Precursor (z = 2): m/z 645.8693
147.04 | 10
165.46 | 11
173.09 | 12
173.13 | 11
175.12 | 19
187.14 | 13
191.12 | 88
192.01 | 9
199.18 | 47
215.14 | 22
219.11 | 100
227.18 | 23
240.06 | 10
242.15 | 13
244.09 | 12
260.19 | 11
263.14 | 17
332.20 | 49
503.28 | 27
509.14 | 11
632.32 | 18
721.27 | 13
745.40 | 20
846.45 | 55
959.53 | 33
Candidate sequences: {"AFLLTIENELK": "near certain, 99%"}
Modifications: none; Elemental formula: C60H99N13O18; Calculated mass: 1289.7231 Da; Explained intensity: 79%; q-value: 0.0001; Taxon: Homo sapiens; Order taken from the database: A1-F2, N8-E9, L10-K11
Peak labels: 260.19 [y2 +LK] | 503.28 [y4 +NE] | 632.32 [y5 +E] | 745.40 [y6 +I] | 846.45 [y7 +T] | 959.53 [y8 +L] | 219.11 [b2 +AF] | 332.20 [b3 +L] | 191.12 [a2] | 187.14 [int(LT-CO)] | 199.18 [int(LL-CO)] | 215.14 [int(LT)] | 227.18 [int(LL)] | 244.09 [int(EN)]

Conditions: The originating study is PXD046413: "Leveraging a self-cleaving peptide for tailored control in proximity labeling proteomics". The biological source of the sample is Homo sapiens. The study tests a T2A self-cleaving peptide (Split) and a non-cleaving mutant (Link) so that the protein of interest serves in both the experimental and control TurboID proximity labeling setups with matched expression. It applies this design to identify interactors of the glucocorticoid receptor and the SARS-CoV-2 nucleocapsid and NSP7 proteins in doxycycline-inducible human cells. Sample details: material: cells; extract: streptavidin pull-down of biotinylated proteins. Digestion was done with trypsin. Run on Q Exactive HF. Where isotope peaks gave a fragment's charge, it was converted to its singly charged m/z.